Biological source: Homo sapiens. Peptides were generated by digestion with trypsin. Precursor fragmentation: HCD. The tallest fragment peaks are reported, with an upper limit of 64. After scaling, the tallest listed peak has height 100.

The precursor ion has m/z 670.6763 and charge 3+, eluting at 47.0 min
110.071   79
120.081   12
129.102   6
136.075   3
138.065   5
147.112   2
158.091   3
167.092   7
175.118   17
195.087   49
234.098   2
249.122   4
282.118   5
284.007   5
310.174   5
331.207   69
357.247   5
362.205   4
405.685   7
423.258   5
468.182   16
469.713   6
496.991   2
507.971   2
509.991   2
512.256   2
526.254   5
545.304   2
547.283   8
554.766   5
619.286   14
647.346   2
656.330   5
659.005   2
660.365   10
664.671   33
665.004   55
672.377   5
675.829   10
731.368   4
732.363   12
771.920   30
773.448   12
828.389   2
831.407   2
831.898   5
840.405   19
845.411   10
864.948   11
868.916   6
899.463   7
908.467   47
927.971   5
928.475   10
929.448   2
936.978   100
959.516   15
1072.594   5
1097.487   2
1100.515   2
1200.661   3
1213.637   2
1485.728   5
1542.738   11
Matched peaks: 110.071: H immonium, 158.091: y1-NH3, 167.092: a2, 175.118: y1, 195.087: b2, 282.118: b3, 331.207: y3, 405.685: b7++, 468.182: b5, 469.713: b8++, 526.254: b9++, 547.283: y5, 554.766: b10++, 619.286: b11++, 660.365: y6, 664.671: precursor-H2O+++, 665.004: precursor-NH3+++, 675.829: b12++, 732.363: b13++, 771.920: y13++, 773.448: y7, 831.407: b15-H2O++, 831.898: b15-NH3++, 840.405: b15++, 864.948: y15++, 868.916: b16++, 899.463: y16-H2O++, 908.467: y16++, 927.971: y17-H2O++, 928.475: y17-H2O++ isotope, 936.978: y17++, 959.516: y9, 1072.594: y10, 1200.661: y11
First choice: HGSGEWRQLGELLTDGVR, 0.99
Modifications: none
Elemental formula: C86H136N28O28
Calculated mass: 2009.0079 Da
Precursor error: -0.4 ppm
Precursor neutral mass: 2009.007 Da
Stretches of unproven order: G4-E5, W6-R7, T14-D15